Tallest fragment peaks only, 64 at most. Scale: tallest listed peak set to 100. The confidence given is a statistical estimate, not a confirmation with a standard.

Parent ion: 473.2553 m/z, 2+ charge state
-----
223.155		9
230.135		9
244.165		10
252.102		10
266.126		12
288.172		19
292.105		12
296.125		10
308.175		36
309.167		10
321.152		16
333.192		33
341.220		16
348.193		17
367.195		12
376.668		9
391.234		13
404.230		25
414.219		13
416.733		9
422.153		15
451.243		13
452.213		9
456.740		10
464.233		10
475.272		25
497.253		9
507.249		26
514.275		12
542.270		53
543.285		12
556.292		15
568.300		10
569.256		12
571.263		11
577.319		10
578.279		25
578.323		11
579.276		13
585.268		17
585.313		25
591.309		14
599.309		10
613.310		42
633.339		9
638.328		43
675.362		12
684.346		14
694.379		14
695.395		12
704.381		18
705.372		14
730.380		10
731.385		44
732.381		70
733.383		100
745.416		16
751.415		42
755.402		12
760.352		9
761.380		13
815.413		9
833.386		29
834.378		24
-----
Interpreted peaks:
  333.192 y(2)+ +WK
  404.230 y(3)+ +A
  475.272 y(4)+ +A
  638.328 y(5)+ +Y
  751.415 y(6)+ +L
  308.175 b(3)+ +GHL
  542.270 b(5)+ +YA
  613.310 b(6)+ +A
  514.275 a(5)+
  585.313 a(6)+
  348.193 internal LYA
What it could be:
1. GHLYAAWK | 98%
Modifications: none | Formula: C46H64N12O10 | Calculated monoisotopic mass: 944.4868 Da | Explained intensity: 29% | Bonds covered: 5 of 7 | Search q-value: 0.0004 | Protein's organism: Homo sapiens | Precursor neutral mass: 944.496 Da

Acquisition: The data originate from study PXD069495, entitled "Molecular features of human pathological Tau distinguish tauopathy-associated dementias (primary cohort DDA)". The analysed material came from Homo sapiens. Experimental condition: material: cerebral cortex; clinical group: Alzheimer disease; extract: sarkosyl-insoluble fraction. The digestion used trypsin. MS used: timsTOF Pro.